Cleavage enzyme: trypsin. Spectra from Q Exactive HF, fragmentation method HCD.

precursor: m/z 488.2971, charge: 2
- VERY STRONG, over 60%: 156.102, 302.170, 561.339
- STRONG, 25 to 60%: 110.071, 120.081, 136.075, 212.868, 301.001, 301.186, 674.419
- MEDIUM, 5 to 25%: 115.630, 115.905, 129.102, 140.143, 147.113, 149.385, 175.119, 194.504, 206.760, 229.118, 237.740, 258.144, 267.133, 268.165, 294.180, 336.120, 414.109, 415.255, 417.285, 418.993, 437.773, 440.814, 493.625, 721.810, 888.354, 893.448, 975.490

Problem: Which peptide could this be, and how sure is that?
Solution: TK[Lactyl]IPAVFK
ID confidence: fairly high, 90%

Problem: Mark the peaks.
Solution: imm F 120.081 | y1-18 129.102 | y1 147.113 | internal-PAV 268.165 | y2 294.180 | b2 302.170 | b3 415.255 | y7^2+ 437.773 | y5 561.339 | y6 674.419

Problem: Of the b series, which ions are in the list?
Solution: b2 and b3.

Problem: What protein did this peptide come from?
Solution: Beta-lactoglobulin (LGB, P02754, Bos taurus), residues 92 to 99.